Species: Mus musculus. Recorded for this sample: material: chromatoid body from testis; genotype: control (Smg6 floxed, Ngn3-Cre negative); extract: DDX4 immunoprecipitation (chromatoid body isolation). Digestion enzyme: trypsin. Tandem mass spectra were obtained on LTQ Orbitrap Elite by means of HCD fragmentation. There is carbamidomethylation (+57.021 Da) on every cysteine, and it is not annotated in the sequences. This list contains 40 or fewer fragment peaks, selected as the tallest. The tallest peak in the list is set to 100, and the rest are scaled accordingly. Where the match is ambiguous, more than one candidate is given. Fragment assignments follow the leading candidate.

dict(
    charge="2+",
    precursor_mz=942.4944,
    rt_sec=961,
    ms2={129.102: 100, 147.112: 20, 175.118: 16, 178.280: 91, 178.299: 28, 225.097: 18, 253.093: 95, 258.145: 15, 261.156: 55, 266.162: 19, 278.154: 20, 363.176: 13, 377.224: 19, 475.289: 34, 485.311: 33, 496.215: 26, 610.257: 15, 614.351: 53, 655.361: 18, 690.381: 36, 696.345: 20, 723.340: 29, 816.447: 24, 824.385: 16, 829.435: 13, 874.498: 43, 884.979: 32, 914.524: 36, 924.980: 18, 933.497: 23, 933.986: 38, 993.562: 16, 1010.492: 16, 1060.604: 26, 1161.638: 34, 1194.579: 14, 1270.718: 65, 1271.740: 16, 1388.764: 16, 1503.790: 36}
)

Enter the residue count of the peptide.
It has 17 residues.

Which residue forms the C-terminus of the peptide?
Lysine (K).

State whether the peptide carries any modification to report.
None to report.

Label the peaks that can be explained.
{"y1": 147.112, "y2": 261.156, "y4": 475.289, "y6": 690.381, "y8": 874.498, "y10": 1060.604, "y11": 1161.638, "y13": 1388.764, "y14": 1503.790, "y15^2": 816.447, "y16^2": 884.979, "b2": 253.093, "b4": 496.215, "b5": 610.257, "b6": 723.340, "b7": 824.385, "b9": 1010.492, "y1-H2O": 129.102, "b3-H2O": 363.176, "b13-H2O^2": 696.345, "a2": 225.097, "parent-H2O^2": 933.497, "parent-NH3^2": 933.986, "SVA internal": 258.145, "HK internal": 266.162}

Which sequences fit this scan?
1. DHKDNLTSVALSQTLNK - 99%